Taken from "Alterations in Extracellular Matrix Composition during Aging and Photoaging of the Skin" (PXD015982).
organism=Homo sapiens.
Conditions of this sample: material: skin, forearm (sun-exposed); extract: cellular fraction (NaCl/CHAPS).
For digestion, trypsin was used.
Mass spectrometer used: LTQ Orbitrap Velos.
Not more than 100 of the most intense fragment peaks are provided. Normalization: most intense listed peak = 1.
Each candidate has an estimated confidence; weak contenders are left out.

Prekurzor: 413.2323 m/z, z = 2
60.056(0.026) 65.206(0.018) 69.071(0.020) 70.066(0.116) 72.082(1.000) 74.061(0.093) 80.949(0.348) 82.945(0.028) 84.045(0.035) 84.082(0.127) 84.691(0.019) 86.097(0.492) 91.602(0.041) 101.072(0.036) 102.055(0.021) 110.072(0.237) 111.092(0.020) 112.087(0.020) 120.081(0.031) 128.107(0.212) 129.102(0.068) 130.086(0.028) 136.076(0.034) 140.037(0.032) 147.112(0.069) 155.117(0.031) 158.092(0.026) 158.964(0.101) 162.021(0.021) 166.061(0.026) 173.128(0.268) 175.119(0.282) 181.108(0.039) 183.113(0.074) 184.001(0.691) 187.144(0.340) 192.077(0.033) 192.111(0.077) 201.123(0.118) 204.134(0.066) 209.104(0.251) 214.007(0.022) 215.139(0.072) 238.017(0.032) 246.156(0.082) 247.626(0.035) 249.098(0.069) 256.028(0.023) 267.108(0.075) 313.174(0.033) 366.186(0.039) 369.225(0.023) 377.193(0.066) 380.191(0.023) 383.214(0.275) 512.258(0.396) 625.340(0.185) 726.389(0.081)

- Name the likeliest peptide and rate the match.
  #1 VTIEHAR: 99%

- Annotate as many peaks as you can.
  72.082 (imm. V), 74.061 (imm. T), 84.045 (imm. E-H2O), 86.097 (imm. L/I), 102.055 (imm. E), 110.072 (imm. H), 112.087 (imm. R-NH3), 158.092 (y1-NH3), 173.128 (a2), 175.119 (y1), 181.108 (internal HA-CO), 183.113 (b2-H2O), 187.144 (internal TI-CO), 201.123 (b2), 209.104 (internal HA), 215.139 (internal TI), 246.156 (y2), 247.626 (y4-H2O 2+), 249.098 (internal EH-H2O), 267.108 (internal EH), 313.174 (y5 2+), 366.186 (y3-NH3), 380.191 (internal IEH), 383.214 (y3), 512.258 (y4), 625.340 (y5), 726.389 (y6)

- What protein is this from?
  Serine/arginine-rich splicing factor 5 (SRSF5, Q13243), residues 67 to 73.

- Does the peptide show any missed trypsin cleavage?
  No, none.